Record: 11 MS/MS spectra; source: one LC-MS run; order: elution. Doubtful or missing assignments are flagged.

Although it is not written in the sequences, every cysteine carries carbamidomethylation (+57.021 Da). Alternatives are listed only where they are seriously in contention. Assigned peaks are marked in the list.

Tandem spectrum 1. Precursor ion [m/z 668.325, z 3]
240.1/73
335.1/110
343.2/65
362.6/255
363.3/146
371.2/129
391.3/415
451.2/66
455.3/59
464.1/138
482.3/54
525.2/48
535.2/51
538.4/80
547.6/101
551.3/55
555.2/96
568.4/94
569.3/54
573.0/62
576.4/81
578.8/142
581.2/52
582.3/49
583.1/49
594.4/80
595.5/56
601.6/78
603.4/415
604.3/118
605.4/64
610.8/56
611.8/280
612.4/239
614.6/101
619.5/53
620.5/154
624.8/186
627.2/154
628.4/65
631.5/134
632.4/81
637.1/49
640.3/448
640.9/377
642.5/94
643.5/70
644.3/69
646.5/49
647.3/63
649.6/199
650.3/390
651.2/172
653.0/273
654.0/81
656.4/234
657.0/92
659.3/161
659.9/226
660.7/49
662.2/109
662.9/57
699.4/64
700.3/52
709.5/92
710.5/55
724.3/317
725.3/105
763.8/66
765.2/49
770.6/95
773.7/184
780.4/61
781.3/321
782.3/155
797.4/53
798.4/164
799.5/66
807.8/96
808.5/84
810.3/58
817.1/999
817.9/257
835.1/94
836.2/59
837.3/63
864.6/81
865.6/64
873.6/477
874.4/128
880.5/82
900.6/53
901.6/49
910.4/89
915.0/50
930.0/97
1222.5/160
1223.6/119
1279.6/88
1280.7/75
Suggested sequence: none found
Neutral mass: 2001.953 Da

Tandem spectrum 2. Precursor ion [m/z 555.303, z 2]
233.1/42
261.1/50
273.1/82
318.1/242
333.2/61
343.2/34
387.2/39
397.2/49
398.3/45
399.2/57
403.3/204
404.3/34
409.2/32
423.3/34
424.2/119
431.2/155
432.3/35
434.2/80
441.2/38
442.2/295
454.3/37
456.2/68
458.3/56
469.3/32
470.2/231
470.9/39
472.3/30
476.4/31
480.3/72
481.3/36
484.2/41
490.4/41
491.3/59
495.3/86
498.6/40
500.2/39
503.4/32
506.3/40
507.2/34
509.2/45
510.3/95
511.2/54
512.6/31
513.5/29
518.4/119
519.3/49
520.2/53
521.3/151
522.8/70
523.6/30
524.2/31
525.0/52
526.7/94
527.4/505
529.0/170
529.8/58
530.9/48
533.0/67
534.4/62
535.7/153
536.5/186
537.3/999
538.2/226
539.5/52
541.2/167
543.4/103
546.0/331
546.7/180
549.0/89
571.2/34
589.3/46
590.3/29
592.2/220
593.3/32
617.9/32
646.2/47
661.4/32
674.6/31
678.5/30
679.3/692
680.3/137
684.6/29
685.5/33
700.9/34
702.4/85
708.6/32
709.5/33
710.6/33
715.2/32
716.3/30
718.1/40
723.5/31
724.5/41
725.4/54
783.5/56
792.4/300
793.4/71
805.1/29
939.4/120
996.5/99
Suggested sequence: unidentified
Neutral mass: 1108.591 Da

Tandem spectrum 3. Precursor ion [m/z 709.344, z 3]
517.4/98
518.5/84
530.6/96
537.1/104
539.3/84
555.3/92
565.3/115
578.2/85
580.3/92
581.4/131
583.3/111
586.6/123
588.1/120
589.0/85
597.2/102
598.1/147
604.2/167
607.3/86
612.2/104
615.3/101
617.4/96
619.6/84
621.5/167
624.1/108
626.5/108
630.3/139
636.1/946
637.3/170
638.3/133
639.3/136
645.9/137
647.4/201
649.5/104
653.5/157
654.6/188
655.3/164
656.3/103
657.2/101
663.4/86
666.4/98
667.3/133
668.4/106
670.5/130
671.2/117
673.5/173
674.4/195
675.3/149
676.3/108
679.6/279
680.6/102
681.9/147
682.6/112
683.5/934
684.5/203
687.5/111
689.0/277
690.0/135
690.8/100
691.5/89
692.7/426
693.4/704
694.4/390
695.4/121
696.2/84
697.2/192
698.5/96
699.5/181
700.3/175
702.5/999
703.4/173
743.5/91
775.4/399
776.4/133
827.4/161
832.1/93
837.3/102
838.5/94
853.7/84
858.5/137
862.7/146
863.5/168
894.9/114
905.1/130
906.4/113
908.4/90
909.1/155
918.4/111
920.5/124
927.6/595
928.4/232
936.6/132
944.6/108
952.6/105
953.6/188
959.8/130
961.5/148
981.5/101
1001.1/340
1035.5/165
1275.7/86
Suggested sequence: no confident match
Neutral mass: 2125.010 Da

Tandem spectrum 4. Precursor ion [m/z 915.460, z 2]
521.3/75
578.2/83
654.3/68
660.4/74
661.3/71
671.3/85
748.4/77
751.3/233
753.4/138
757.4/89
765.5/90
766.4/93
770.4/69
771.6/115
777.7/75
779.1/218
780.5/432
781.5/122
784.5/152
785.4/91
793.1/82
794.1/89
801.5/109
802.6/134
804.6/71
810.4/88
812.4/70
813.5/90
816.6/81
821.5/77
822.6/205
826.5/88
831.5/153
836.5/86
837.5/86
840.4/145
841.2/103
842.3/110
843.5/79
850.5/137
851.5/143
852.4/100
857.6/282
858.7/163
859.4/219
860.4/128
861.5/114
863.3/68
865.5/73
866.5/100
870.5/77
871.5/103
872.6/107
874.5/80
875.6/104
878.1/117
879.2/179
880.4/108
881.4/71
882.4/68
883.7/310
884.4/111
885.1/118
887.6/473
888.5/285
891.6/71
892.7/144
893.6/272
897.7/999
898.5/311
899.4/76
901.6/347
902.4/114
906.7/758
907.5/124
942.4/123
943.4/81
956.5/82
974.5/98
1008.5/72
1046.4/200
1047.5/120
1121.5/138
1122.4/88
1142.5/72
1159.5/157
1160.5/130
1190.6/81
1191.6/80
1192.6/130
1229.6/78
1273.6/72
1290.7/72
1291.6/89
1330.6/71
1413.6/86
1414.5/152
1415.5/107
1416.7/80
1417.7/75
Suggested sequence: none found
Neutral mass: 1828.905 Da

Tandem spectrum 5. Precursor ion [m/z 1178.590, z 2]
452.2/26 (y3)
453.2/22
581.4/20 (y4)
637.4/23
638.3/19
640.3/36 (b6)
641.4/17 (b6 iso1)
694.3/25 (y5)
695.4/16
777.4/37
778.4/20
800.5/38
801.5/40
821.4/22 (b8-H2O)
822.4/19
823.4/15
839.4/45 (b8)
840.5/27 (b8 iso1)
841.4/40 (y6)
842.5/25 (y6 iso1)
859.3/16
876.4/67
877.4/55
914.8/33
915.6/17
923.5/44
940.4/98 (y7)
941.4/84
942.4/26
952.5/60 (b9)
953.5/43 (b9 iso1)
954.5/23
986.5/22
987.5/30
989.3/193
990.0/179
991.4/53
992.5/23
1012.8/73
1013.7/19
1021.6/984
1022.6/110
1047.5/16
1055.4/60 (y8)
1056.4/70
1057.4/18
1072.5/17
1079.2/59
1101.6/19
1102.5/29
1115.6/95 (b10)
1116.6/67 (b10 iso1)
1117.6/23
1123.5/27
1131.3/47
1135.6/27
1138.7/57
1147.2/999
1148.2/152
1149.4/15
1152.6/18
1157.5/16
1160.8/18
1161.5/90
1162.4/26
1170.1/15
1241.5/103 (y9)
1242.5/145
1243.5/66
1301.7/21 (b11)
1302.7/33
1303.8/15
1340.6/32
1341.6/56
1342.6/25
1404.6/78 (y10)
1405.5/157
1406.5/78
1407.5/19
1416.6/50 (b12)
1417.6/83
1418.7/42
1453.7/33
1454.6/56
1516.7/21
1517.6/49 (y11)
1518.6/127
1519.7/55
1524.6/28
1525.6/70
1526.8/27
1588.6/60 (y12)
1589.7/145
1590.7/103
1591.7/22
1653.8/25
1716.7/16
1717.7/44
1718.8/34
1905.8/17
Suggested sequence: SLDPVQKALYWDVM[+15.9949]LENYR - probable, 90%
Modifications: oxidation on M14 | Share of listed intensity explained: 16% | Bond coverage: 11 of 18 | Neutral mass: 2355.165 Da

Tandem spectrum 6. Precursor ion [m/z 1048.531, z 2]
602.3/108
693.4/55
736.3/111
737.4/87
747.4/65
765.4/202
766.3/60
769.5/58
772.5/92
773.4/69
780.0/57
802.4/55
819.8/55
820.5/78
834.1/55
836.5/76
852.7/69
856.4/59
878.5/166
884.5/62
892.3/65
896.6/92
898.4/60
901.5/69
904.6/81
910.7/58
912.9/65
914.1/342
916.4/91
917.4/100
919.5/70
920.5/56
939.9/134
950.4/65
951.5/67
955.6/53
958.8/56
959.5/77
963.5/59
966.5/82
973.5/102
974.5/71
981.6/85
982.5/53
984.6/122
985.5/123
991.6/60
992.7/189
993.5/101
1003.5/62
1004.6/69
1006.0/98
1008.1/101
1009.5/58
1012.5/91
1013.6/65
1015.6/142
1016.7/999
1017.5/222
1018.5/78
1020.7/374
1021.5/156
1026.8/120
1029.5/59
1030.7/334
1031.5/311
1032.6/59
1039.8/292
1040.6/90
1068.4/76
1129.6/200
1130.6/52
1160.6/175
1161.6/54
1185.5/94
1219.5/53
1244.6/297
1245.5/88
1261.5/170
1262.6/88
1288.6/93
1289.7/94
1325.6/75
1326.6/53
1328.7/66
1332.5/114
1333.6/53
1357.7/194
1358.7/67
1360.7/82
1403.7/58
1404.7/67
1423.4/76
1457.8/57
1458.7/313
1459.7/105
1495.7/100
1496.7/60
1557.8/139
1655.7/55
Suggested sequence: no peptide assigned
Neutral mass: 2095.047 Da

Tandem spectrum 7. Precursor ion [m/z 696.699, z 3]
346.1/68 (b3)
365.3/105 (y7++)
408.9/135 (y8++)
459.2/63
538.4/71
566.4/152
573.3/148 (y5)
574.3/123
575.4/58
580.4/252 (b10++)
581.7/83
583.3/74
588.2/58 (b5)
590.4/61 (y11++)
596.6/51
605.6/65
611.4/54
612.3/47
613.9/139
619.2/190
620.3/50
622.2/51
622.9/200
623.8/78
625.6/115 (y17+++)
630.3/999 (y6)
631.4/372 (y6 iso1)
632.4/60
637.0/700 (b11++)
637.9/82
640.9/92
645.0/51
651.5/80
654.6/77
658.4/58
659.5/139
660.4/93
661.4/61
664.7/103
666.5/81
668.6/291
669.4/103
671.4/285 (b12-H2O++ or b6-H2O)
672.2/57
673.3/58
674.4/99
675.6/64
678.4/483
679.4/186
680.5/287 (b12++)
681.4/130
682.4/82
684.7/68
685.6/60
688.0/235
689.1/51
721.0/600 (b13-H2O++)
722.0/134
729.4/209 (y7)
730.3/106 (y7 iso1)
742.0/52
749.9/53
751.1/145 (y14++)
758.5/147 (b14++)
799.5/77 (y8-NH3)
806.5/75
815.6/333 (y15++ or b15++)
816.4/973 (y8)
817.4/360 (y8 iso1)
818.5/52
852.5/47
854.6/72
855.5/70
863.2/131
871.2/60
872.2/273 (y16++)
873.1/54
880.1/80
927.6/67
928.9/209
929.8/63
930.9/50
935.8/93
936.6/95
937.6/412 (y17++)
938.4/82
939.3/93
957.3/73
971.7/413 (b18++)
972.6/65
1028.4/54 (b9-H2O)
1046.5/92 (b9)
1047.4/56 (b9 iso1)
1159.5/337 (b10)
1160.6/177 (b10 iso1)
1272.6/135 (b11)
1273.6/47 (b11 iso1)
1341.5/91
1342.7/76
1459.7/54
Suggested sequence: DVMLETYGHLLSVGNQIAK - probable, 90%
Modifications: none | Share of listed intensity explained: 57% | Bond coverage: 11 of 18 | Neutral mass: 2087.075 Da

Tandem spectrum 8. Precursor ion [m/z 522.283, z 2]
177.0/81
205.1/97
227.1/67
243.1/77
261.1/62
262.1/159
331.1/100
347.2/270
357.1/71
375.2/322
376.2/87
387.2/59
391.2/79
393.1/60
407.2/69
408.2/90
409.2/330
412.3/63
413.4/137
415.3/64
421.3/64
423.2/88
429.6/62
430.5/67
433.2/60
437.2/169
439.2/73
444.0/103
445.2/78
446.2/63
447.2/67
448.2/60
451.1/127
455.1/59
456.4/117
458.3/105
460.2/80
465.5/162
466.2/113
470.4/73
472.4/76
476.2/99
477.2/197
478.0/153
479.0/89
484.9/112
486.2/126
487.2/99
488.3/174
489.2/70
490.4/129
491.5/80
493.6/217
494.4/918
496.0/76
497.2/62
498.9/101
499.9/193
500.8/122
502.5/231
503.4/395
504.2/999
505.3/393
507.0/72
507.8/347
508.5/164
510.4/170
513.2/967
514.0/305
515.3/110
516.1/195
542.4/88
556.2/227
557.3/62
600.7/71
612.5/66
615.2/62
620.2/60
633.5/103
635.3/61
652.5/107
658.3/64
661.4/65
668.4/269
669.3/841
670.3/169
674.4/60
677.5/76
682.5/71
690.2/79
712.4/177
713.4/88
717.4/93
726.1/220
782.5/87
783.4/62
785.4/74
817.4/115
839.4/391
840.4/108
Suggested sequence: none found
Neutral mass: 1042.551 Da

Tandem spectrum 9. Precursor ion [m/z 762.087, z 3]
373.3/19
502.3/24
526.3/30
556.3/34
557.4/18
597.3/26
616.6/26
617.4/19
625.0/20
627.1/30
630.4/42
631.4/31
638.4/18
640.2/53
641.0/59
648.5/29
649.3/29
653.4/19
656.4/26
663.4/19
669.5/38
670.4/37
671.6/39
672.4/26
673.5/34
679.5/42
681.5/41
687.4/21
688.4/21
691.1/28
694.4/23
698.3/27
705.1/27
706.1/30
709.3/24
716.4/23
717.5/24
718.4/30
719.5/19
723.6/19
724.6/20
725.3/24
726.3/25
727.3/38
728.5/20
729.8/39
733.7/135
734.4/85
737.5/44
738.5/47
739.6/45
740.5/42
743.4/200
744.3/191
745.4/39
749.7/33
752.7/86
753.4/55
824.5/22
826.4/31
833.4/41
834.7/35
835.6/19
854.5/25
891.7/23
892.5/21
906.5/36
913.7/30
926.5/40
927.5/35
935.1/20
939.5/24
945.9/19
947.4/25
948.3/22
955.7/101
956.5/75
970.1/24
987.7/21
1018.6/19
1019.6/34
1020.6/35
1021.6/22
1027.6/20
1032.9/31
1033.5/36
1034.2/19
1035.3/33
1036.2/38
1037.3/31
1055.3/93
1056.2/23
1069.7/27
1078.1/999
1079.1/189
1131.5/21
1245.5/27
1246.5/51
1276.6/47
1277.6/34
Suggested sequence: unassigned
Neutral mass: 2283.239 Da

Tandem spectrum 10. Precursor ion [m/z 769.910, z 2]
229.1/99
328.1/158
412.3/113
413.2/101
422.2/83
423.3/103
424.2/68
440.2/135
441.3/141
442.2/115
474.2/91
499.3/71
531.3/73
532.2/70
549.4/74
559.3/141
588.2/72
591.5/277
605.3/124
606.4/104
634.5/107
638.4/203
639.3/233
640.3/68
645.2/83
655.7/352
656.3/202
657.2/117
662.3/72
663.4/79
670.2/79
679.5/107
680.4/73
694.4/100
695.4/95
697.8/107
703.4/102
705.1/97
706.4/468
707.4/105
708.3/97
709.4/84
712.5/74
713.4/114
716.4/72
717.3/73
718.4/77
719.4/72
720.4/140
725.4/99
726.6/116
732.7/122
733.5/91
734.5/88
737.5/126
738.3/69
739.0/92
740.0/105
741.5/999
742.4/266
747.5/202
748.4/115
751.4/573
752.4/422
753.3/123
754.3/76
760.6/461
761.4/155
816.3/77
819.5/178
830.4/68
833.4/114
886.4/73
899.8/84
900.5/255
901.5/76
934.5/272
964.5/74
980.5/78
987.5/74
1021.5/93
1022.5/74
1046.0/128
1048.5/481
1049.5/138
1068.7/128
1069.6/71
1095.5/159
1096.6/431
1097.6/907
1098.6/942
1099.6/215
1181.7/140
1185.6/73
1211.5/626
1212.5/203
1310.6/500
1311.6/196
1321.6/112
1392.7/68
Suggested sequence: no confident match
Neutral mass: 1537.805 Da

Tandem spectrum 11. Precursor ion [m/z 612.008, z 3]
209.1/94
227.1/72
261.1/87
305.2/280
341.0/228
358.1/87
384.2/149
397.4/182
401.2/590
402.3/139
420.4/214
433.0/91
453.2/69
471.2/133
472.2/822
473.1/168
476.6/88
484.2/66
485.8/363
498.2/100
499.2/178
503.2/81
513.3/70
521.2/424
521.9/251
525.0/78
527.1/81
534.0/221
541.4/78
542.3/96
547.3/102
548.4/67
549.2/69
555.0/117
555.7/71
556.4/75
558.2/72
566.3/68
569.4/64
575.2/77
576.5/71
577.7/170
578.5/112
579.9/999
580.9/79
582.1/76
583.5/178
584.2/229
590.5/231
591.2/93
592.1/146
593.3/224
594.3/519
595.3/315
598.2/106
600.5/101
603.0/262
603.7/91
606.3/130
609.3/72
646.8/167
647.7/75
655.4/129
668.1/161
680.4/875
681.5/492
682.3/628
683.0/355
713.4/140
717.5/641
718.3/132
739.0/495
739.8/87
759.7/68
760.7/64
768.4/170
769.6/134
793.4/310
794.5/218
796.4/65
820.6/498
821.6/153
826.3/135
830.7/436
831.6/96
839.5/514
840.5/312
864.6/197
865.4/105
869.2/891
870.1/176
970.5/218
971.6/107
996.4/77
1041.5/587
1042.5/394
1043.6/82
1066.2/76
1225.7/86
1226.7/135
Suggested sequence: unassigned
Neutral mass: 1833.002 Da

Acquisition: Synthetic tryptic peptide pools, 1 h LC gradient, Orbitrap Fusion Lumos, DDA with HCD, ion trap CID, ETD fragmentation methods. Sample details: run type: standard; material: synthetic tryptic peptide pool. Acquired with CID fragmentation. Expect fragment mass errors of up to 0.5 m/z. The sample consists of synthetic peptides.